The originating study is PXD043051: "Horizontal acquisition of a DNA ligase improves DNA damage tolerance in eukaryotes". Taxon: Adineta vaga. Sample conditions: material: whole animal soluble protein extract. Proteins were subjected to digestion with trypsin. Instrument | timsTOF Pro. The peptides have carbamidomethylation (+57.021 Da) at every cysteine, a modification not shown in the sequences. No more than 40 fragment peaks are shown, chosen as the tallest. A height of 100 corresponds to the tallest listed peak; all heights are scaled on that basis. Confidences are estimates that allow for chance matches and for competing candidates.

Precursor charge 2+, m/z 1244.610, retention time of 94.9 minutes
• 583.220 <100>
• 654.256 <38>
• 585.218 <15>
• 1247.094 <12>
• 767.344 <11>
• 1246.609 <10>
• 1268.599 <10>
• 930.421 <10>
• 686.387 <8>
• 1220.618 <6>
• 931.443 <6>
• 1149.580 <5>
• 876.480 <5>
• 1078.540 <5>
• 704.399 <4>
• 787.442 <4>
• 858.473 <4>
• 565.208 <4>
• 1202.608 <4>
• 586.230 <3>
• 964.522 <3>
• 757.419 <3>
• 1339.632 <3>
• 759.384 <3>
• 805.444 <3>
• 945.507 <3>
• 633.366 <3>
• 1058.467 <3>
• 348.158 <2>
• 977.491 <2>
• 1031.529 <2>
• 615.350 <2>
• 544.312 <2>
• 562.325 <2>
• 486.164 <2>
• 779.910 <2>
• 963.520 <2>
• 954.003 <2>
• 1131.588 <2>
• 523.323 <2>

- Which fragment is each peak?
  y4 = 486.164 | y5 = 583.220 | y6 = 654.256 | y7 = 767.344 | y8 = 930.421 | y9 = 1058.467 | y11 = 1268.599 | y12 = 1339.632 | b5 = 562.325 | b6 = 633.366 | b7 = 704.399 | b8 = 805.444 | b9 = 876.480 | b10 = 963.520 | b11 = 1078.540 | b12 = 1149.580 | b13 = 1220.618 | y5-H2O = 565.208 | b5-H2O = 544.312 | b6-H2O = 615.350 | b7-H2O = 686.387 | b8-H2O = 787.442 | b9-H2O = 858.473 | b10-H2O = 945.507 | b12-H2O = 1131.588 | b13-H2O = 1202.608 | PYS internal = 348.158

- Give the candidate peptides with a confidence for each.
  1. YSVIVAATASDAAPLQYLAPYSGC: 0.99

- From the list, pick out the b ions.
  b5, b6, b7, b8, b9, b10, b11, b12 and b13.

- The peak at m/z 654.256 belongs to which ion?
  The ion y6 accounts for m/z 654.256: the last 6 residues (APYSGC), charge 1+.